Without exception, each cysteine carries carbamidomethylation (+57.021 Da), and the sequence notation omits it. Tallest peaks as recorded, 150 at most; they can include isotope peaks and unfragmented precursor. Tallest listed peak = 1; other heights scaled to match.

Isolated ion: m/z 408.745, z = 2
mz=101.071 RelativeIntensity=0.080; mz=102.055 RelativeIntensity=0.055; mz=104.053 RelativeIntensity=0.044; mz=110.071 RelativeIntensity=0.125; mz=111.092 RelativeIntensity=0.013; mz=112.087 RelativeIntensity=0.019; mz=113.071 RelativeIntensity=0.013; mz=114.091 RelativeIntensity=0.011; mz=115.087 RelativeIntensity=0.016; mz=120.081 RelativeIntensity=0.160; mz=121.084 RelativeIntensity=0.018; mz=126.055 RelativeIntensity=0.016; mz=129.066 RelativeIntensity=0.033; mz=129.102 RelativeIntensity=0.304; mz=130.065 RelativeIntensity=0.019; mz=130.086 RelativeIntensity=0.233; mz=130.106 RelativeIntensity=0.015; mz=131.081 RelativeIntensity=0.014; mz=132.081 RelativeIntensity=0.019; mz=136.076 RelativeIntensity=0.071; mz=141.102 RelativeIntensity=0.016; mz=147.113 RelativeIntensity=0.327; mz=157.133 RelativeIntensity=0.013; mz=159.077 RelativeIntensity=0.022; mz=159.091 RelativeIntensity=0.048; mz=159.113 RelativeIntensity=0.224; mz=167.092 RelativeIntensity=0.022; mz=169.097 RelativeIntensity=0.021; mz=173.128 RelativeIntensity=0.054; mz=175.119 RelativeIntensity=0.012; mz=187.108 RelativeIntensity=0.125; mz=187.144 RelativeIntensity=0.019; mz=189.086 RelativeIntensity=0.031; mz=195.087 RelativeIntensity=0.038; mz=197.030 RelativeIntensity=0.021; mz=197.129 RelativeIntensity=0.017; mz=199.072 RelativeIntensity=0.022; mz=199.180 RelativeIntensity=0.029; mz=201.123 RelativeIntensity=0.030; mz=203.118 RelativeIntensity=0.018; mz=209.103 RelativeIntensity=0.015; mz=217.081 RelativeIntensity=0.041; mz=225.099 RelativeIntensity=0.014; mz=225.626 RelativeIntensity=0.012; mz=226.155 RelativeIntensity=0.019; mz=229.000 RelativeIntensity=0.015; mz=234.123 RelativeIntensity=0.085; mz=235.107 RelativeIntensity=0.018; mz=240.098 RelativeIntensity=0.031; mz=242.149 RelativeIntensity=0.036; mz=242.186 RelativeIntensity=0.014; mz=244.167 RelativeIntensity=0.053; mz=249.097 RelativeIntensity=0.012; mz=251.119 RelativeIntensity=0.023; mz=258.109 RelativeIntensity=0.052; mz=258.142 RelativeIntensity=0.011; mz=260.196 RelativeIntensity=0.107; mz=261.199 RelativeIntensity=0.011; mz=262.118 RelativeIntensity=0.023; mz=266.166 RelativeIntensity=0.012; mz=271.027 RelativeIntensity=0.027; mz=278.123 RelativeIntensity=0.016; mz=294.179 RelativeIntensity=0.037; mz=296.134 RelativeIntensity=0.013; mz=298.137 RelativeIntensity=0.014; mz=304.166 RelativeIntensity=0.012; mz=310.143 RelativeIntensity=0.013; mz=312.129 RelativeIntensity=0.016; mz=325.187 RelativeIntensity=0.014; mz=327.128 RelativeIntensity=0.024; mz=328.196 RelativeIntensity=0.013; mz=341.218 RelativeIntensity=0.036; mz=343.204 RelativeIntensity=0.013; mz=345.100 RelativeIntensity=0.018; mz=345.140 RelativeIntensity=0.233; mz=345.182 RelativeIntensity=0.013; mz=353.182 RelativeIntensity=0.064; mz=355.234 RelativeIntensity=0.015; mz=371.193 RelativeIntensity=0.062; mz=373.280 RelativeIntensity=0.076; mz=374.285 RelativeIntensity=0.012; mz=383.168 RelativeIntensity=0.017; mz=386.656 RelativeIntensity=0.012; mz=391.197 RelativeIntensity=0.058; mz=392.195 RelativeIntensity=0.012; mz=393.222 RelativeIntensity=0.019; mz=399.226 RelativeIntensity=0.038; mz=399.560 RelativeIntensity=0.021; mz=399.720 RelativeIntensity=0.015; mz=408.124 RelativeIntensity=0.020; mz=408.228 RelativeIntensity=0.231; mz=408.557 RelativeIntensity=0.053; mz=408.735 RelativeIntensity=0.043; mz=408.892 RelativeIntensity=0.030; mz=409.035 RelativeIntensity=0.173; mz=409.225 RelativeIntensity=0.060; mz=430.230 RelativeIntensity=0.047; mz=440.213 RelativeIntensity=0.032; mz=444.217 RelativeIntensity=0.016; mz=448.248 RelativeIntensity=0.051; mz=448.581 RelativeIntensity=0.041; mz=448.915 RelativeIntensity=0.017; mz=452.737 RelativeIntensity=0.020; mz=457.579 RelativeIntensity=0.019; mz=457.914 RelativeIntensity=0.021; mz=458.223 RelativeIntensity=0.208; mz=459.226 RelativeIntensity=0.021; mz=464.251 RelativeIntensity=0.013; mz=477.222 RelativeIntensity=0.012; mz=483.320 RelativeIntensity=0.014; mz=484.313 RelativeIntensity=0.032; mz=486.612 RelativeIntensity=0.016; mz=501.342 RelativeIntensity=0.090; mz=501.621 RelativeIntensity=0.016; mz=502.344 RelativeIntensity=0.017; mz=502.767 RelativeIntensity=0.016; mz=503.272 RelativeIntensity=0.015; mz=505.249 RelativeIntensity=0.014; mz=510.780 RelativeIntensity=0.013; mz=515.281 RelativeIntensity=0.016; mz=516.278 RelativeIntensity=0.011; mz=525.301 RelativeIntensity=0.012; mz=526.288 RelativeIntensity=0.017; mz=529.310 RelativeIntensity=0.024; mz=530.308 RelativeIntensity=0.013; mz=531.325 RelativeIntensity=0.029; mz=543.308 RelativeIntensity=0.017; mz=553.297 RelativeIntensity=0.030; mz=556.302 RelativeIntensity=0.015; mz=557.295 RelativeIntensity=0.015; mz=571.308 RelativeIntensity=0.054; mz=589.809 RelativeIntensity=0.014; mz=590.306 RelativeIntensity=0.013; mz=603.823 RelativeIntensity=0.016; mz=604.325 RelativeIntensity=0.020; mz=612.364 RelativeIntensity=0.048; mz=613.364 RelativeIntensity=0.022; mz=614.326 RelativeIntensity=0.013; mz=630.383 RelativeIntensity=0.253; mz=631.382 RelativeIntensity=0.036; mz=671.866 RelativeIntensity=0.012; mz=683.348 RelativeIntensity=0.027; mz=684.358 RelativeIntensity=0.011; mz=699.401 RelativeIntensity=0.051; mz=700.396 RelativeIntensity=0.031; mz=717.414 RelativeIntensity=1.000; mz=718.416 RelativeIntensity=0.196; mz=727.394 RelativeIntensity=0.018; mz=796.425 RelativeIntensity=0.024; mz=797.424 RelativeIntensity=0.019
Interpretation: VSEQLLK
How sure: 99%
Modifications: none; Chemical formula: C36H65N9O12; Monoisotopic mass: 815.4753 Da; Intensity explained: 57%; Species: Homo sapiens
Interpreted peaks: 101.071 immonium Q, 102.055 immonium E, 129.102 y1-18, 130.086 y1-17, 130.106 y1-18 iso1, 147.113 y1, 159.113 a2, 169.097 b2-18, 187.108 b2, 189.086 internal-SE-28, 199.072 internal-SE-18, 217.081 internal-SE, 240.098 internal-EQ-18, 242.149 internal-QL, 242.186 y2-18, 258.109 internal-EQ, 260.196 y2, 261.199 y2 iso1, 298.137 b3-18, 327.128 internal-SEQ-18, 345.140 internal-SEQ, 353.182 internal-EQL-18, 355.234 internal-QLL, 371.193 internal-EQL, 373.280 y3, 374.285 y3 iso1, 444.217 b4, 458.223 internal-SEQL, 459.226 internal-SEQL iso1, 484.313 y4-17, 501.342 y4, 502.344 y4 iso1, 557.295 b5, 612.364 y5-18, 613.364 y5-18 iso1, 630.383 y5, 631.382 y5 iso1, 699.401 y6-18, 717.414 y6, 718.416 y6 iso1

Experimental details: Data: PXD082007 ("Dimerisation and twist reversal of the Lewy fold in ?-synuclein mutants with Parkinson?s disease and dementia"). The sample analysed here came from Homo sapiens. The digest was prepared with trypsin. The peptide ions were fragmented by HCD.